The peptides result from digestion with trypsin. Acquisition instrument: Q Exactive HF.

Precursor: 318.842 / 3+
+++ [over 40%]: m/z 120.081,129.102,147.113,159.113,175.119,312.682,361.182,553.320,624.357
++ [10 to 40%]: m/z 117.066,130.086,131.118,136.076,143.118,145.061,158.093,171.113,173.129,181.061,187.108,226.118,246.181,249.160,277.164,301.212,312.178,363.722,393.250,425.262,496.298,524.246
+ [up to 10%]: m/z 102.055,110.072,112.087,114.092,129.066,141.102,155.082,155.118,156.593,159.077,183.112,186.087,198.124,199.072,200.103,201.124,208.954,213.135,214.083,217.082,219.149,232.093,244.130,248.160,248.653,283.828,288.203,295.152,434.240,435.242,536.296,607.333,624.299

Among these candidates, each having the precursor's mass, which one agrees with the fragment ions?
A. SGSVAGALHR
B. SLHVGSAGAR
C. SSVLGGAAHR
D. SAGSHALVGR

Selected: A, SGSVAGALHR.

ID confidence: high, 99%
Peak assignments: immonium H 110.072; immonium R-NH3 112.087; a2 117.066; AG internal 129.066; VA-CO internal 143.118; b2 145.061; y2++ 156.593; y1-NH3 158.093; SV-CO internal 159.113; VA internal 171.113; y1 175.119; SV internal 187.108; AGA internal 200.103; y3++ 213.135; b3-H2O 214.083; GSV-H2O internal 226.118; b3 232.093; GSV internal 244.130; y4++ 248.653; y5++ 277.164; y2-NH3 295.152; y2 312.178; y6++ 312.682; y3 425.262; y9++ 434.240; y4 496.298; y5-NH3 536.296; y5 553.320; y6-NH3 607.333; y6 624.357